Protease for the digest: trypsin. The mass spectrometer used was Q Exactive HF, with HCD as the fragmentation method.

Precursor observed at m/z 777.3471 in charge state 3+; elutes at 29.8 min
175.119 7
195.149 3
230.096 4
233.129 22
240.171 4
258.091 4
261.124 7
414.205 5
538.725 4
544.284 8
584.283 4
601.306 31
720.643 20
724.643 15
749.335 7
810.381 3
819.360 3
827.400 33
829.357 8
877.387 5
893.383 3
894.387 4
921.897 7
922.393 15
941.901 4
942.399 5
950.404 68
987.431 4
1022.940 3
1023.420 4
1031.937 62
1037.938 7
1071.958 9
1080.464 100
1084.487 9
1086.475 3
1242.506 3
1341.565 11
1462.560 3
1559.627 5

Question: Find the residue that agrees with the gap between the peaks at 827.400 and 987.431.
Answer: The spacing of 160.031 matches cysteine (C) with carbamidomethylation, whose residue mass is 160.031.

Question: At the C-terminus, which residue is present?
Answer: Arginine, R.

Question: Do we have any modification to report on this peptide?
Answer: Yes. To be listed: carbamidomethylation on the N-terminus, carbamidomethylation on C7, carbamidomethylation on C10 and carbamidomethylation on C12.

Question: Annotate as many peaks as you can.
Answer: 175.12 = y1, 230.10 = internal PC(cam)-CO, 233.13 = internal PY-CO, 240.17 = a2, 258.09 = internal PC(cam), 261.12 = internal PY, 414.21 = y8++, 544.28 = y5, 584.28 = y6-NH3, 601.31 = y6, 720.64 = y19+++, 749.34 = y13++, 810.38 = y8-NH3, 827.40 = y8, 829.36 = y14++, 893.38 = y15++, 921.90 = y16++, 922.39 = y16++ isotope, 942.40 = b16++, 950.40 = y17++, 987.43 = y9, 1022.94 = y18-H2O++, 1023.42 = y18-NH3++, 1031.94 = y18++, 1071.96 = y19-NH3++, 1080.46 = y19++, 1084.49 = y10, 1341.57 = y12

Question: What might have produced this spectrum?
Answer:
1. (cam)-LPYGGQC(cam)RPC(cam)PC(cam)PEGPGSQR (prob. 0.85)